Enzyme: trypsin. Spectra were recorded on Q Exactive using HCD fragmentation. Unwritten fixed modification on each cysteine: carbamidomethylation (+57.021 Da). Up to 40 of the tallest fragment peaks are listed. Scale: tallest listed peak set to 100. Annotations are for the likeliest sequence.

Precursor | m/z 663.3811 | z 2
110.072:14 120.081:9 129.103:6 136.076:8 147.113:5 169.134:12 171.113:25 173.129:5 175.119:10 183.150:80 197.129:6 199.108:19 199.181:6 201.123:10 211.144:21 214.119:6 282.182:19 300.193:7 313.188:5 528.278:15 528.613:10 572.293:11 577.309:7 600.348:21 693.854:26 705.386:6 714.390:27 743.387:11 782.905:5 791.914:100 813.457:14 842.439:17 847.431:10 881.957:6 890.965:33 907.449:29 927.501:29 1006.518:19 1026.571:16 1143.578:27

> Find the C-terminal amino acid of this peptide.
Arginine (R).

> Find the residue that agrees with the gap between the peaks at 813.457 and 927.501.
For a gap of 114.044, the match is asparagine (N), with residue mass 114.043.

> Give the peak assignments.
173.129  a2
175.119  y1
201.123  b2
282.182  b3-H2O
300.193  b3
313.188  internal VVN
600.348  y5
714.390  y6
813.457  y7
927.501  y8
1026.571  y9

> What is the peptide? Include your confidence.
{"ISVVNVNPTNIR": "confident"}

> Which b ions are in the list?
b2 and b3.

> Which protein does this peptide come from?
TRAF2 and NCK-interacting protein kinase (TNIK, Q9UKE5, Homo sapiens), residues 1020 to 1031; the same sequence is also encoded elsewhere (other genes: 14).

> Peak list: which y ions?
y1, y5, y6, y7, y8 and y9.